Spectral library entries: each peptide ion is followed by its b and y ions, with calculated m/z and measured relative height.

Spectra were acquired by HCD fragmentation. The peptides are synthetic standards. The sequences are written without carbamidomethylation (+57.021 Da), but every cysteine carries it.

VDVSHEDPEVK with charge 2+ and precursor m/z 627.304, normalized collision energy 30
<peaks>
- pico 147.11 intens. 31 (y1)
- pico 215.10 intens. 14 (b2)
- pico 246.18 intens. 47 (y2)
- pico 314.17 intens. 5 (b3)
- pico 375.22 intens. 3 (y3)
- pico 427.21 intens. 17 (y7++)
- pico 470.72 intens. 22 (y8++)
- pico 472.28 intens. 100 (y4)
- pico 504.72 intens. 4 (b9++)
- pico 520.26 intens. 35 (y9++)
- pico 538.26 intens. 10 (b5)
- pico 577.77 intens. 21 (y10++)
- pico 587.30 intens. 7 (y5)
- pico 667.30 intens. 12 (b6)
- pico 716.35 intens. 13 (y6)
- pico 782.33 intens. 72 (b7)
- pico 853.41 intens. 16 (y7)
- pico 940.44 intens. 21 (y8)
- pico 1008.43 intens. 33 (b9)
- pico 1039.51 intens. 5 (y9)
- pico 1107.50 intens. 9 (b10)
</peaks>

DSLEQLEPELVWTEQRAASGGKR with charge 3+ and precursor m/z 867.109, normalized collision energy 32
<peaks>
- pico 175.12 intens. 17 (y1)
- pico 203.07 intens. 7 (b2)
- pico 316.15 intens. 9 (b3)
- pico 445.19 intens. 13 (b4)
- pico 465.77 intens. 3 (y9++)
- pico 530.29 intens. 1 (y10++)
- pico 573.25 intens. 6 (b5)
- pico 580.81 intens. 3 (y11++)
- pico 646.36 intens. 2 (y7)
- pico 673.85 intens. 9 (y12++)
- pico 686.34 intens. 5 (b6)
- pico 723.38 intens. 5 (y13++)
- pico 779.93 intens. 7 (y14++)
- pico 815.38 intens. 1 (b7)
- pico 844.45 intens. 3 (y15++)
- pico 892.97 intens. 100 (y16++)
- pico 930.52 intens. 1 (y9)
- pico 957.50 intens. 37 (y17++)
- pico 1014.04 intens. 28 (y18++)
- pico 1078.07 intens. 13 (y19++)
- pico 1142.59 intens. 9 (y20++)
</peaks>

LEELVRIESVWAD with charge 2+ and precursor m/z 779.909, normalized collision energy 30
<peaks>
- pico 134.04 intens. 10 (y1)
- pico 205.08 intens. 24 (y2)
- pico 243.13 intens. 18 (b2)
- pico 372.18 intens. 8 (b3)
- pico 391.16 intens. 23 (y3)
- pico 485.26 intens. 3 (b4)
- pico 491.78 intens. 2 (b8++)
- pico 535.30 intens. 6 (b9++)
- pico 584.83 intens. 2 (b10++)
- pico 677.87 intens. 13 (b11++)
- pico 713.39 intens. 14 (b12++)
- pico 740.43 intens. 11 (b6)
- pico 853.51 intens. 4 (b7)
- pico 975.49 intens. 7 (y8)
- pico 982.56 intens. 19 (b8)
- pico 1069.59 intens. 18 (b9)
- pico 1074.56 intens. 4 (y9)
- pico 1168.66 intens. 100 (b10)
- pico 1187.64 intens. 3 (y10)
- pico 1316.68 intens. 6 (y11)
- pico 1354.74 intens. 19 (b11)
</peaks>

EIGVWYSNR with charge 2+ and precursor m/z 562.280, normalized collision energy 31
<peaks>
- pico 175.12 intens. 5 (y1)
- pico 243.13 intens. 9 (b2)
- pico 289.16 intens. 2 (y2)
- pico 300.16 intens. 12 (b3)
- pico 363.17 intens. 5 (y5++)
- pico 376.19 intens. 17 (y3)
- pico 399.22 intens. 2 (b4)
- pico 539.26 intens. 43 (y4)
- pico 585.30 intens. 1 (b5)
- pico 725.34 intens. 100 (y5)
- pico 824.40 intens. 6 (y6)
- pico 881.43 intens. 59 (y7)
</peaks>

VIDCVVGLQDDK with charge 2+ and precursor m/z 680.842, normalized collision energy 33
<peaks>
- pico 147.11 intens. 35 (y1)
- pico 213.16 intens. 38 (b2)
- pico 262.14 intens. 25 (y2)
- pico 328.19 intens. 19 (b3)
- pico 377.17 intens. 20 (y3)
- pico 505.23 intens. 26 (y4)
- pico 587.29 intens. 12 (b5)
- pico 618.31 intens. 22 (y5)
- pico 675.33 intens. 97 (y6)
- pico 774.40 intens. 100 (y7)
- pico 873.47 intens. 38 (y8)
- pico 1033.50 intens. 30 (y9)
- pico 1148.53 intens. 87 (y10)
</peaks>

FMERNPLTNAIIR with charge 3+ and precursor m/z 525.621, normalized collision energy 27
<peaks>
- pico 175.12 intens. 4 (y1)
- pico 279.12 intens. 5 (b2)
- pico 288.20 intens. 8 (y2)
- pico 339.66 intens. 8 (b5++)
- pico 344.21 intens. 2 (y6++)
- pico 388.18 intens. 23 (b6++)
- pico 401.29 intens. 15 (y3)
- pico 444.72 intens. 5 (b7++)
- pico 449.28 intens. 3 (y8++)
- pico 472.32 intens. 14 (y4)
- pico 495.25 intens. 10 (b8++)
- pico 584.35 intens. 4 (y10++)
- pico 586.37 intens. 40 (y5)
- pico 587.79 intens. 2 (b10++)
- pico 648.87 intens. 41 (y11++)
- pico 678.30 intens. 48 (b5)
- pico 687.41 intens. 100 (y6)
- pico 714.39 intens. 20 (y12++)
- pico 800.50 intens. 3 (y7)
- pico 888.44 intens. 8 (b7)
- pico 989.49 intens. 2 (b8)
</peaks>